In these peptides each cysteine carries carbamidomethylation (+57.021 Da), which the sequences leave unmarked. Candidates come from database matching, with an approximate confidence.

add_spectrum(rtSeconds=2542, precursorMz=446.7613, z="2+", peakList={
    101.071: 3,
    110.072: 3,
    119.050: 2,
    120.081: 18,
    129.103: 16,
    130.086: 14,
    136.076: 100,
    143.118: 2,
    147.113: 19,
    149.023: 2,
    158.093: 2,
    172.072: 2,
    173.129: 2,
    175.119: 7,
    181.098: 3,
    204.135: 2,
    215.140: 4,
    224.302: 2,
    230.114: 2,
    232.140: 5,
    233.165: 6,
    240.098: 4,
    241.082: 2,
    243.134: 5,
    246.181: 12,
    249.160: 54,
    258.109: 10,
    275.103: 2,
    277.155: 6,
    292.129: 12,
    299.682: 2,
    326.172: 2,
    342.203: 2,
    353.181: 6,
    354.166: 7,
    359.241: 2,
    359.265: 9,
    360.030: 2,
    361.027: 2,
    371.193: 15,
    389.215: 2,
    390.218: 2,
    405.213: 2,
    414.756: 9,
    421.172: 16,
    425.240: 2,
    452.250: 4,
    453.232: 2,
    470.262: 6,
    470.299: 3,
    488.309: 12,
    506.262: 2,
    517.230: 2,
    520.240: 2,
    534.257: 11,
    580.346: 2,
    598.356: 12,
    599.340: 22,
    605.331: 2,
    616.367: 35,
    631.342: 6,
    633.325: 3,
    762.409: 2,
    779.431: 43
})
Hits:
  LYQELVK (confidence 99%)
Formula: C42H69N9O12
Matched intensity: 81%
Measured neutral mass: 891.508 Da
Residues the ladder does not order: none
Peak assignments:
136.076  immonium Y
249.160  a2
779.431  y6
616.367  y5
599.340  y5-NH3
147.113  y1
421.172  internal YQE
129.103  y1-H2O
371.193  internal QEL
130.086  y1-NH3
292.129  internal YQ
246.181  y2
598.356  y5-H2O
488.309  y4
534.257  b4
258.109  internal QE
359.265  y3
277.155  b2
353.181  internal QEL-H2O
470.262  internal QELV
243.134  internal EL
215.140  internal EL-CO
240.098  internal QE-H2O
101.071  immonium Q
470.299  y4-H2O
342.203  internal ELV
506.262  a4
230.114  internal QE-CO
390.218  y6 2+
517.230  b4-NH3
405.213  b3
299.682  y5-H2O 2+
762.409  y6-NH3

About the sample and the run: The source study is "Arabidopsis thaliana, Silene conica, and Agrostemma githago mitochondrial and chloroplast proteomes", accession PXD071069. Sample details: organism: Arabidopsis thaliana; strain: Col-0; material: purified chloroplasts from rosette leaves; time: about 9 weeks after sowing; medium: potting mix, short day (10 h light); extract: PreOmics iST lysis, S-trap tryptic digest. Digestion enzyme: trypsin. Instrument and fragmentation method: Q Exactive HF, HCD.